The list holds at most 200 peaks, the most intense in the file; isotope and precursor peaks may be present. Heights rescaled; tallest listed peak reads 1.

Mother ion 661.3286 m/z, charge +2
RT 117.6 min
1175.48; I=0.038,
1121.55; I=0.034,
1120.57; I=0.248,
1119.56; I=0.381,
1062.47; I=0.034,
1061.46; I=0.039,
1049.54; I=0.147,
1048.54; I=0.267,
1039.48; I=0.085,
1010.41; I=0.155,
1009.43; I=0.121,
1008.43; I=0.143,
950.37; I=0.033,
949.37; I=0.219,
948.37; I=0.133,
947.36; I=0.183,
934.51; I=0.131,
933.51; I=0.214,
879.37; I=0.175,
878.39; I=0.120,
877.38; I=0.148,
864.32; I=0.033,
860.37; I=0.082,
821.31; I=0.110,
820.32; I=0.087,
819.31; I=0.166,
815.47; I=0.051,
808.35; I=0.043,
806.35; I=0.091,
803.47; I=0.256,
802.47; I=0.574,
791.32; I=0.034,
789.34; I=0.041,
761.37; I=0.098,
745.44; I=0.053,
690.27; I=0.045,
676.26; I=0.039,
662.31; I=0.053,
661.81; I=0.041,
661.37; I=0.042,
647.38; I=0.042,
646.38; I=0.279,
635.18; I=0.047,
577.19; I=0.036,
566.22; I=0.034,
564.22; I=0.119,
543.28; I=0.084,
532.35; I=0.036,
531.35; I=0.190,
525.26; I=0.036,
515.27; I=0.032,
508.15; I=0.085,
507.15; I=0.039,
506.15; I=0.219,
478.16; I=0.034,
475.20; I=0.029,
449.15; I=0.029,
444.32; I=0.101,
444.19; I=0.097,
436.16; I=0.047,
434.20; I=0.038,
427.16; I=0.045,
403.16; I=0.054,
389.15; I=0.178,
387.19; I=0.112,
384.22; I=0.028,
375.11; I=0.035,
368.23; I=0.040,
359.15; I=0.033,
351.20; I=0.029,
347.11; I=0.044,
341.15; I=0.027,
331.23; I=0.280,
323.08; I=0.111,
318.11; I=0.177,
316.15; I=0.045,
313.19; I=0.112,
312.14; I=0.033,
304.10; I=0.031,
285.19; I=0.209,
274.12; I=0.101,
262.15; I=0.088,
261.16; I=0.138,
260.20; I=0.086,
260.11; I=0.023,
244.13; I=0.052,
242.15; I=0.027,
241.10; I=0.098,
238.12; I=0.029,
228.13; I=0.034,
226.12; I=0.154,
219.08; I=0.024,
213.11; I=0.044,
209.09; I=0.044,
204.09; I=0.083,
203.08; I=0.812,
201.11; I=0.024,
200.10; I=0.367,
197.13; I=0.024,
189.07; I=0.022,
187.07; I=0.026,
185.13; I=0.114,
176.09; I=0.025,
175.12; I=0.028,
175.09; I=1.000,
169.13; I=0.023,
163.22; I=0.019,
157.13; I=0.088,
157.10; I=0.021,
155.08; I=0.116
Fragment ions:
260.20	y2
331.23	y3
444.32	y4
531.35	y5
646.38	y6
745.44	y7
802.47	y8
933.51	y9
1048.54	y10
1119.56	y11
203.08	b2
274.12	b3
389.15	b4
791.32	b8
175.09	a2
157.10	internal-GV
157.13	internal-IA-CO
185.13	internal-IA
187.07	internal-AD
189.07	internal-MG
304.10	internal-DMG
316.15	internal-DSI
318.11	internal-MAD
359.15	internal-GVDS
387.19	internal-DSIA
403.16	internal-DMGV
449.15	internal-MADM
176.09	a2 iso1
204.09	b2 iso1
532.35	y5 iso1
647.38	y6 iso1
803.47	y8 iso1
934.51	y9 iso1
1049.54	y10 iso1
1120.57	y11 iso1
Top hit: AMADMGVDSIAIK - confident, 99%
Explained intensity: 52%
Bonds covered: 10 of 12
Organism: Pseudomonas aeruginosa
Observed mass: 1320.643 Da
Residues whose order the peaks leave open: A1-M2, I12-K13

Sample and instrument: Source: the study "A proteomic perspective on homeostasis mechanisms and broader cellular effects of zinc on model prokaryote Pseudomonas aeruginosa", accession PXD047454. Sample organism: Pseudomonas aeruginosa PAO1. Conditions of this sample: material: cells; medium: M9 minimal medium; time: 16 h (mid-log phase). Digestion of the proteins employed trypsin. The instrument used was Q Exactive.